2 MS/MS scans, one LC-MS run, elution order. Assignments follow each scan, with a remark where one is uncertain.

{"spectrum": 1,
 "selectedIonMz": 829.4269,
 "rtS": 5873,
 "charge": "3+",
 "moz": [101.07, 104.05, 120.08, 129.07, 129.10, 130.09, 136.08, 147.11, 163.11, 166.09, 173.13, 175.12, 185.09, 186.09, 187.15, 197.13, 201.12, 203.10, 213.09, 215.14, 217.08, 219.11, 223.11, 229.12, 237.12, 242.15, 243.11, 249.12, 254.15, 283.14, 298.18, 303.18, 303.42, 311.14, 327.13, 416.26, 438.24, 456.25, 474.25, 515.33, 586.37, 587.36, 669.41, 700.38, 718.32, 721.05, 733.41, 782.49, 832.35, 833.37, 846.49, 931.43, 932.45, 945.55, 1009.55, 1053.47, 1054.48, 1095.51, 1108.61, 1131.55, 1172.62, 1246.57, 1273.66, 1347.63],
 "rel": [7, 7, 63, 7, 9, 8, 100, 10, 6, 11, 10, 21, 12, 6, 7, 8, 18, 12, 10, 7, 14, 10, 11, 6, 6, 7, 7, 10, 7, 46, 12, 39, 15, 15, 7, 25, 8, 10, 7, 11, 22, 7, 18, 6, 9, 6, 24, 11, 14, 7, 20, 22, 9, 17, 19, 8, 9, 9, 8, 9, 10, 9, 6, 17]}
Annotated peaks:
- imm. Y, 136.08
- y3, 303.18
- y4, 416.26
- y7, 733.41
- y6, 586.37
- y1, 175.12
- y8, 846.49
- y9, 1009.55
- y7-CH4SO, 669.41
- y9-CH4SO, 945.55
- y5, 515.33
- y8-CH4SO, 782.49
- int(LAG), 242.15
- imm. M, 104.05
Rank 1: NTLAGVEKPDAYTDYLM[Oxidation]AVLGAR isolated at M+2
Conf.: tentative
Next best: N[Deamidated]TLAGVEKPDAYTDYLM[Oxidation]AVLGAR isolated at M+1 (tentative)

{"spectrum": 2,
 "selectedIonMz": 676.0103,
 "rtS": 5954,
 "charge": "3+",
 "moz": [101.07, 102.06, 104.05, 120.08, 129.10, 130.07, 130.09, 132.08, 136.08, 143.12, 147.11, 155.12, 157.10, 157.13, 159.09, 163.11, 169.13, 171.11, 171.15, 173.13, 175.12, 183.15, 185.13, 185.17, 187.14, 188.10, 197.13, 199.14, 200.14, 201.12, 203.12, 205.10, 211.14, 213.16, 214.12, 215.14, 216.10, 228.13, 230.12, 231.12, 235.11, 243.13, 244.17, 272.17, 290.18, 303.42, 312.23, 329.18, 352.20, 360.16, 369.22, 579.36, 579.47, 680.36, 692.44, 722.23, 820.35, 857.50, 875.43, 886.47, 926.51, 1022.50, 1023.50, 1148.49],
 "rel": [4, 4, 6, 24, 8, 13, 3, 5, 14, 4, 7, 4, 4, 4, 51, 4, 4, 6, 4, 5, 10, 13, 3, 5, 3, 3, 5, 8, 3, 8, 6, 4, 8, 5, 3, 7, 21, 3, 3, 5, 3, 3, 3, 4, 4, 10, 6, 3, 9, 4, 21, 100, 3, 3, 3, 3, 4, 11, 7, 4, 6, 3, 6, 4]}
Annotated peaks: no ion series assigned
Rank 1: unknown

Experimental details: Protein cleavage by trypsin. Tandem mass spectra were obtained by HCD.